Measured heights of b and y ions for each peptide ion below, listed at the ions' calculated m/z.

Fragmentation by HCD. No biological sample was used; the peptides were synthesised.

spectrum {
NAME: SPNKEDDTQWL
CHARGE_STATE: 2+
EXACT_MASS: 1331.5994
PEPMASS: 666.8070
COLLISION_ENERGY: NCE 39
# m/z,norm. int.,label
132.102,549,y_1
185.092,799,b_2
299.135,300,b_3
318.181,999,y_2
393.667,150,b_7++
427.230,549,b_4
444.191,100,b_8++
556.273,500,b_5
671.299,549,b_6
786.326,599,b_7
887.374,300,b_8
1015.433,450,b_9
}

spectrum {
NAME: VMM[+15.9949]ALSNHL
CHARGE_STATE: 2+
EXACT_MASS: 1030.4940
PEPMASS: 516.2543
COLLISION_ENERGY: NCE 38
# m/z,norm. int.,label
132.102,290,y_1
231.116,450,b_2
269.161,999,y_2
378.152,140,b_3
383.204,290,y_3
466.720,80,y_8++
470.236,639,y_4
583.320,380,y_5
654.357,769,y_6
801.392,350,y_7
932.433,70,y_8
}

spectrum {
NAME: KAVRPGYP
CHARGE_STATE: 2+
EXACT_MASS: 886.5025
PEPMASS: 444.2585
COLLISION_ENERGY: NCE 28
# m/z,norm. int.,label
116.071,609,y_1
200.139,50,b_2
279.134,30,y_2
299.208,20,b_3
386.727,230,b_7++
433.208,70,y_4
589.309,90,y_5
609.383,30,b_6
688.378,460,y_6
759.415,999,y_7
772.446,380,b_7
}